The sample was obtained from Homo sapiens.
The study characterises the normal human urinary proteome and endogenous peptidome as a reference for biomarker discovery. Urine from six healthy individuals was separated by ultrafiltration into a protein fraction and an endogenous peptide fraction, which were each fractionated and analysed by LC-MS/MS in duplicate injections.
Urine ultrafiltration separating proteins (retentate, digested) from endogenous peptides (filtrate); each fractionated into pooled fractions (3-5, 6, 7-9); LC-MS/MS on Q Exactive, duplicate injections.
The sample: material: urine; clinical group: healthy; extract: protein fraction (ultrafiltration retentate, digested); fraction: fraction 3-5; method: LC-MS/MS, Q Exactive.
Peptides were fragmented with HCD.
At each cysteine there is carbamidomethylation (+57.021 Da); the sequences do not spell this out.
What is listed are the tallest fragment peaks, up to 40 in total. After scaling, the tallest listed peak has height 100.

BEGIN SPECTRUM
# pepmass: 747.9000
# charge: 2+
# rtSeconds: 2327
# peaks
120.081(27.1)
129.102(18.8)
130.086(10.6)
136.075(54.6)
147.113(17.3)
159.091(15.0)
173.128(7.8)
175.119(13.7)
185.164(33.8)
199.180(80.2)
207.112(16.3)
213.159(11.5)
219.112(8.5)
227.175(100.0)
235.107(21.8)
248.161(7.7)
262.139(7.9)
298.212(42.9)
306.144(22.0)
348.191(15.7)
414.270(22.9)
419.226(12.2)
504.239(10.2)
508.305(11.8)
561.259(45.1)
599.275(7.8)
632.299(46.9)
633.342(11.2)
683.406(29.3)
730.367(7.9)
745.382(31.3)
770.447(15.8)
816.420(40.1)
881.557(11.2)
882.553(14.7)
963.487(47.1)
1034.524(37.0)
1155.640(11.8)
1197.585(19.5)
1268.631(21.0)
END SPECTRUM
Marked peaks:
ion	m/z
y1 +K	147.113
y2 +D	262.139
y4 +NQ	504.239
y5 +G	561.259
y6 +A	632.299
y7 +L	745.382
y8 +A	816.420
y9 +F	963.487
y10 +A	1034.524
y11 +Y	1197.585
y12 +A	1268.631
b2 +LL	227.175
b3 +A	298.212
y1-18	129.102
y1-17	130.086
a2	199.180
int. AY-28	207.112
int. AF	219.112
int. AY	235.107
int. AYA	306.144
int. LAY	348.191
int. LAYA	419.226
imm F	120.081
imm Y	136.075
Matches:
* LLAYAFALAGNQDK | confident
Modifications: none
Monoisotopic mass: 1493.7878 Da
Bond coverage: 11 of 13
Organism: Homo sapiens